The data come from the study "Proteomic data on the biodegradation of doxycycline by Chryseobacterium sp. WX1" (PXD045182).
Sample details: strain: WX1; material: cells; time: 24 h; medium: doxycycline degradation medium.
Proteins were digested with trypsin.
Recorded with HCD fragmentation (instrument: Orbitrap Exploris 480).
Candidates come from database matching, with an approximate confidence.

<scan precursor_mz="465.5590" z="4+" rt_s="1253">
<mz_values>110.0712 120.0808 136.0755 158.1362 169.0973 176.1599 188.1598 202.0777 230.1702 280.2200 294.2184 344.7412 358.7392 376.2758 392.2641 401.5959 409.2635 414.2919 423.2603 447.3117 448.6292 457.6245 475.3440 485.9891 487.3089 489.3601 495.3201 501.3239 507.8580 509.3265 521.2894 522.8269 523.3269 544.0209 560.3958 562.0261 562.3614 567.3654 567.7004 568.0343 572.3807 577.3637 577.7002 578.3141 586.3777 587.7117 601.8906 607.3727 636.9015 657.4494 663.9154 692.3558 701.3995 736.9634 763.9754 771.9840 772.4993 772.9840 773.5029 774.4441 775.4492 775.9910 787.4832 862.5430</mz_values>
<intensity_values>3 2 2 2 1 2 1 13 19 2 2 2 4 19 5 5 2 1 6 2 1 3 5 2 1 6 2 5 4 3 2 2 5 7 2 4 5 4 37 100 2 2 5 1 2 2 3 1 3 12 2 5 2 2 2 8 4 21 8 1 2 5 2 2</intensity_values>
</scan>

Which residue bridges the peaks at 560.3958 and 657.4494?
Delta = 97.0536; match: proline (P) (residue mass 97.0528).

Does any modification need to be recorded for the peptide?
Yes, list a TMT 6/10/11-plex tag on the N-terminus, a TMT 6/10/11-plex tag on K1, a TMT 6/10/11-plex tag on K4 and a TMT 6/10/11-plex tag on K8.

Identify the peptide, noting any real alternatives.
#1 [+229.1629]-K[+229.1629]EEK[+229.1629]PALK[+229.1629] [confident]

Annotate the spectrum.
230.17 -> cleaved tag, 376.28 -> y1, 657.45 -> y4, 423.26 -> b3++, 489.36 -> y2, 401.60 -> b4+++, 358.74 -> b2++, 507.86 -> y5++, 457.62 -> b6+++, 636.90 -> y7++, 601.89 -> b4++, 572.38 -> y6++, 495.32 -> b7+++, 560.40 -> y3, 294.22 -> b1++

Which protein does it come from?
Large ribosomal subunit protein uL10 (rplJ, A0AAD1DV57, Chryseobacterium indologenes), residues 102 to 109 (shared; other genes: 1).

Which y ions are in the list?
y1, y2, y3, y4, y5, y6 and y7.

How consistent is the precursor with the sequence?
Theory gives m/z 465.5589; the error is then +0.3 ppm.

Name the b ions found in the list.
b1, b2, b3, b4, b6 and b7.